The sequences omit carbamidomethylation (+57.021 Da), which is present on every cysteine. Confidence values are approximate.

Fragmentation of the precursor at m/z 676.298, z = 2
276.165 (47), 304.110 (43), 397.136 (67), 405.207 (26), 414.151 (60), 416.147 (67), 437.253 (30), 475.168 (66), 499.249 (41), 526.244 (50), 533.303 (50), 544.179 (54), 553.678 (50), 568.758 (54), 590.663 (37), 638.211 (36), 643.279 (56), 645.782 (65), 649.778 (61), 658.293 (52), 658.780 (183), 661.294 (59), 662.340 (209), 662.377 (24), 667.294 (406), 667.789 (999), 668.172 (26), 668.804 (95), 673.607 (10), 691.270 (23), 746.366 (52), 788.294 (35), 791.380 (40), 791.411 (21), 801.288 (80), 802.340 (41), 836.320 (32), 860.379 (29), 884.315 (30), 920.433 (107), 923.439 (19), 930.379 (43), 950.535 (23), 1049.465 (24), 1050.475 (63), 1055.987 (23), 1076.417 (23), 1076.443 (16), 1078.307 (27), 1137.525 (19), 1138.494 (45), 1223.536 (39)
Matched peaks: 276.17 -> y2 | 304.11 -> int(SSE) | 405.21 -> y3 | 475.17 -> int(SEEE) | 533.30 -> y4 | 544.18 -> b5-NH3 | 568.76 -> y9^2 | 662.34 -> y5 | 667.29 -> precursor-H2O^2 | 667.79 -> precursor-NH3^2 | 791.38 -> y6 | 801.29 -> b7-H2O | 920.43 -> y7 | 930.38 -> b8-NH3 | 1049.47 -> y8 | 1076.44 -> b9 | 1223.54 -> y10
What it could be:
#1 QSSEEEEKETR (confidence 99%)
Mods: none; Calculated monoisotopic mass: 1350.5899 Da; Matched intensity: 59%; Bonds covered: 9 of 10; From protein: Zinc transporter SLC39A7 (SLC39A7, Q92504); Order taken from the database: T10-R11

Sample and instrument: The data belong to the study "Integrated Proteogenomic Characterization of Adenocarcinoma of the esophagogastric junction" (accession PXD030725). The origin of the sample is Homo sapiens. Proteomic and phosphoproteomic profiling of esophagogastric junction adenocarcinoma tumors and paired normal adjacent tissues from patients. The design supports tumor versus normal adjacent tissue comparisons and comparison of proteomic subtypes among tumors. Sample details: material: esophagogastric junction tissue. The sample was digested using trypsin. Instrument: autoflex.